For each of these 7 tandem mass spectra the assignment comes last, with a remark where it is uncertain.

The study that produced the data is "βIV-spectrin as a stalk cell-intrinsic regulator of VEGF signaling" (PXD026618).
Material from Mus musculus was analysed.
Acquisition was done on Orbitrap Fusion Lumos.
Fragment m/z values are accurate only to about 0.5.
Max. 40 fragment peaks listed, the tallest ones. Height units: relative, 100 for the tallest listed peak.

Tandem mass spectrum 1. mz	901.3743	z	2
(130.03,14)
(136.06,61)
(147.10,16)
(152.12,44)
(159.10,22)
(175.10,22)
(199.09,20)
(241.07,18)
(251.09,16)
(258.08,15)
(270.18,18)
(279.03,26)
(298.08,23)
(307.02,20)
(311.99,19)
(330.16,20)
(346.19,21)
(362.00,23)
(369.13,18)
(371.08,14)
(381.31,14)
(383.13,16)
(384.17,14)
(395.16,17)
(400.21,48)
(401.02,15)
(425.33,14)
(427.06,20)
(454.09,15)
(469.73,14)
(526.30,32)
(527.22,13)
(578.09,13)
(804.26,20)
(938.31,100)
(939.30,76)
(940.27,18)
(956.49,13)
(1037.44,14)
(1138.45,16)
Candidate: YSEWTVPAEDGS[Phospho]PGAR (prob. 98%)
PTMs: phosphorylation on S12
Chemical formula: C75H109N20O30P
Theoretical neutral mass: 1800.7356 Da
Precursor mass error: -0.9 ppm
Bonds covered: 4 of 15
Species: Mus musculus
Order not shown by the fragments: Y1-S2, E3-P7, A8-S12, P13-A15
Marked peaks: imm(W) (159.10); y1 (175.10); b2 (251.09); b3-H2O (362.00); y4-NH3 (383.13); y4 (400.21); y4 13C (401.02); y6-H3PO4 (526.30); y6-H3PO4 13C (527.22); y10-H3PO4 (938.31); y9 (939.30); y9 13C (940.27); y11-H3PO4 (1037.44); y12-H3PO4 (1138.45)

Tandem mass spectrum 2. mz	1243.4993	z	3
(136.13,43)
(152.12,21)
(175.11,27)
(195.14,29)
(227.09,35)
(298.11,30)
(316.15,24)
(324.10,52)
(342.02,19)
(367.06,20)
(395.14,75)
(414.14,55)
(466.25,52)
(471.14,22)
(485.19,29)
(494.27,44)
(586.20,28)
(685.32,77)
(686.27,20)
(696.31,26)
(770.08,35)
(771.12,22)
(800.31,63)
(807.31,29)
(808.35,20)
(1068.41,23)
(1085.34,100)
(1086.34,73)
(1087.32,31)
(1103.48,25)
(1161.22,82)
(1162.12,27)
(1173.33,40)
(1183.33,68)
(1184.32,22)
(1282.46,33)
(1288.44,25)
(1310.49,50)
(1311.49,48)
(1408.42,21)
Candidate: unknown

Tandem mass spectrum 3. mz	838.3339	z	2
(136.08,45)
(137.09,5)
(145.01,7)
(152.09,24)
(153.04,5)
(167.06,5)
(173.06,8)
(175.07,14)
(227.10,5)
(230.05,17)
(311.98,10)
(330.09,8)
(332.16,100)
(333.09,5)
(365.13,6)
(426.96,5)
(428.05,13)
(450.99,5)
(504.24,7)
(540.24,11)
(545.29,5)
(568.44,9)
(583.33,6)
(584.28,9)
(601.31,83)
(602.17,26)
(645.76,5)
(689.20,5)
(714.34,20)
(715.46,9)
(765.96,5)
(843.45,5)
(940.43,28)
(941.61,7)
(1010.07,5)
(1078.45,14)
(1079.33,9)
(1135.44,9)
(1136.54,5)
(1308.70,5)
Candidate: no confident match

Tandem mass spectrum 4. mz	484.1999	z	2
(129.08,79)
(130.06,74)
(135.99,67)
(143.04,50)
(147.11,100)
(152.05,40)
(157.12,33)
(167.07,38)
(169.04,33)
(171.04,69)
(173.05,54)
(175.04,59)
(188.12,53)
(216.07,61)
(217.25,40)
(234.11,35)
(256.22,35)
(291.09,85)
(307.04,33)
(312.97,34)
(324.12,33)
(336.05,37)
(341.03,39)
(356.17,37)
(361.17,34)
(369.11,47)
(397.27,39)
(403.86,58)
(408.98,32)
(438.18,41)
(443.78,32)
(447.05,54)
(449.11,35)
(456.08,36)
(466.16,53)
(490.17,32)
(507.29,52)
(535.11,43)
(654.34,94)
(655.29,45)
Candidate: NTFS[Phospho]FGSK (prob. 85%); alternatively NT[Phospho]FSFGSK (prob. 15%)
The peaks do not settle the modification site.
PTMs: phosphorylation on S4
Chemical formula: C40H59N10O16P
Theoretical neutral mass: 966.3848 Da
Precursor mass error: +0.4 ppm
Bonds covered: 5 of 7
Species: Mus musculus
Order not shown by the fragments: N1-T2, F3-S4
Marked peaks under the best match: y1-H2O (129.08); y1 (147.11); a2 (188.12); b2 (216.07); y2 (234.11); y3 (291.09); y4 (438.18); y5-H3PO4 (507.29); y6-H3PO4 (654.34); y6-H3PO4 13C (655.29)

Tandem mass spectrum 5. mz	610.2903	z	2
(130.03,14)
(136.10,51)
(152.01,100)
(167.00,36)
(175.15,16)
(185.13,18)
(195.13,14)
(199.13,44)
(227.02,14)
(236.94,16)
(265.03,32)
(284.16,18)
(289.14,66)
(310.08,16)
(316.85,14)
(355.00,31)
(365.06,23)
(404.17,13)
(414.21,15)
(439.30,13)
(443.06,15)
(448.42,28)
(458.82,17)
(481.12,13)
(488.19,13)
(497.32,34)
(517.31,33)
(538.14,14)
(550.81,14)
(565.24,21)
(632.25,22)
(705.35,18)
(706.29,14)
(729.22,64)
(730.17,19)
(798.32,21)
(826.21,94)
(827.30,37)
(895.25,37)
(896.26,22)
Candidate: ILPS[Phospho]PDLDNR (prob. 99%)
PTMs: phosphorylation on S4
Chemical formula: C49H83N14O20P
Theoretical neutral mass: 1218.5646 Da
Precursor mass error: +1.2 ppm
Bonds covered: 7 of 9
Species: Mus musculus
Order not shown by the fragments: P3-S4
Marked peaks: y1 (175.15); a2 (199.13); b2 (227.02); y2 (289.14); y5++ (316.85); y6++ (365.06); y3 (404.17); y8-H3PO4++ or y7++ (448.42); y8++ (497.32); y4 (517.31); y5 (632.25); y6 (729.22); y6 13C (730.17); y7-H3PO4 or b7-H2O (798.32); y8-H3PO4 (895.25)

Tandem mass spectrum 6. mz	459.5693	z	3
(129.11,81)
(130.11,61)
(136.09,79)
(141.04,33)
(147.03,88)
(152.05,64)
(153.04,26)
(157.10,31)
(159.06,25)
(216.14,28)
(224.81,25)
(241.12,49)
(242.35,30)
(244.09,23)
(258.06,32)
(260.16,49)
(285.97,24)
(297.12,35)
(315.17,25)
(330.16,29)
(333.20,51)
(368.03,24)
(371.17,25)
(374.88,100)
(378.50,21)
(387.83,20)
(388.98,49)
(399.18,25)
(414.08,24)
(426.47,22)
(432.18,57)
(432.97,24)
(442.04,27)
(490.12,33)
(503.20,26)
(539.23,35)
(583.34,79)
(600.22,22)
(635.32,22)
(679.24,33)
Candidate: LTRPAAS[Phospho]PAVGEK (prob. 98%)
PTMs: phosphorylation on S7
Chemical formula: C56H98N17O21P
Theoretical neutral mass: 1375.6861 Da
Precursor mass error: -0.0 ppm
Bonds covered: 7 of 12
Species: Mus musculus
Order not shown by the fragments: L1-R3, P4-A5, A6-S7, G11-E12
Marked peaks: y1 (147.03); y3-H2O (315.17); y3 (333.20); b3 (371.17); b7++ or b8-H3PO4++ (388.98); y4-H2O (414.08); y4 (432.18); y5 (503.20); b5 (539.23); y6 (600.22)

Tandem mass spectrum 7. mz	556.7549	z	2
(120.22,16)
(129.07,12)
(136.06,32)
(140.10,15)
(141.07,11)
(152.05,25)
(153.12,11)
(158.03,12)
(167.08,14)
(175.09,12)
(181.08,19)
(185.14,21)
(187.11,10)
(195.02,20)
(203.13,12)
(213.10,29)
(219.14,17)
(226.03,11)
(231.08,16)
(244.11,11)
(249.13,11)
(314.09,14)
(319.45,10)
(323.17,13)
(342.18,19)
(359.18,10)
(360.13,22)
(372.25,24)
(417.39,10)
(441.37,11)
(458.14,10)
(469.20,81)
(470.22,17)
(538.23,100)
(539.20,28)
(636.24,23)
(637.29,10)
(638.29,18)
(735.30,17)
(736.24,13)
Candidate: ETFVPS[Phospho]PQK (prob. 99%)
PTMs: phosphorylation on S6
Chemical formula: C47H74N11O18P
Theoretical neutral mass: 1111.4951 Da
Precursor mass error: +0.1 ppm
Bonds covered: 5 of 8
Species: Mus musculus
Order not shown by the fragments: E1-T2, P7-K9
Marked peaks: y1-H2O (129.07); a2 (203.13); b2-H2O (213.10); b2 (231.08); b3-H2O (360.13); y3 (372.25); y5-H3PO4 (538.23); y4 (539.20); y5 (636.24); y6 (735.30)